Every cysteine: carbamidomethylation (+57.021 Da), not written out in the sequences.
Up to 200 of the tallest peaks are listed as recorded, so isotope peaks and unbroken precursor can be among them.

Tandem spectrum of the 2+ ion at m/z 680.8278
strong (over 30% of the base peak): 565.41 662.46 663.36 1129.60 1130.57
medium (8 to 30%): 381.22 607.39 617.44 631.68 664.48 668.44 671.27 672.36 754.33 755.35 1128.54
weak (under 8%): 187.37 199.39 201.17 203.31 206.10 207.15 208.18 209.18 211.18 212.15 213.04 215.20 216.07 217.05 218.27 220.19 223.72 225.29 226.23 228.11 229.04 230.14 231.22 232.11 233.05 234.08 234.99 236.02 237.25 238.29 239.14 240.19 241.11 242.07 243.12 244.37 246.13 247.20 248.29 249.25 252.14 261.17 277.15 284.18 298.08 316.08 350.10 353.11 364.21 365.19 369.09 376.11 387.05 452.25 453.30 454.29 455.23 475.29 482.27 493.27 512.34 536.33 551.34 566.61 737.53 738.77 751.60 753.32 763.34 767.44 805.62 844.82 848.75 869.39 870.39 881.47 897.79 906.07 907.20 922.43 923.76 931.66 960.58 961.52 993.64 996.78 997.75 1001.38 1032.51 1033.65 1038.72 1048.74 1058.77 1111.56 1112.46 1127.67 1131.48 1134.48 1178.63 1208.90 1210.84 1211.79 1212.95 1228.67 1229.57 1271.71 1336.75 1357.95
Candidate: VK[+4.0251]PYDCPECGK[+4.0251] (99%)
Modifications: a SILAC label on K2 and a SILAC label on K11
Chemical formula: C57H81[2H]8N15O19S2
Explained intensity: 52%
Bond coverage: 6 of 10
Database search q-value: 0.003
Protein's organism: Homo sapiens
Residues whose order the peaks leave open: P7-K11
Assigned peaks:
232.11 → b2
565.41 → y9++
607.39 → b5
631.68 → y10++
754.33 → y6
755.35 → y6 isotope
767.44 → b6
869.39 → y7
870.39 → y7 isotope
1032.51 → y8
1033.65 → y8 isotope
1129.60 → y9
1130.57 → y9 isotope

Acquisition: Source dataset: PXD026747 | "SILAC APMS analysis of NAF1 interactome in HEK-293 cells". Taxonomy: Homo sapiens. Recorded for this sample: strain: Flp-In T-REx 293; material: cells; time: 3 h induction. The proteins underwent trypsin digestion. Instrument | LTQ Orbitrap Elite. Fragment tolerance: 0.5 m/z.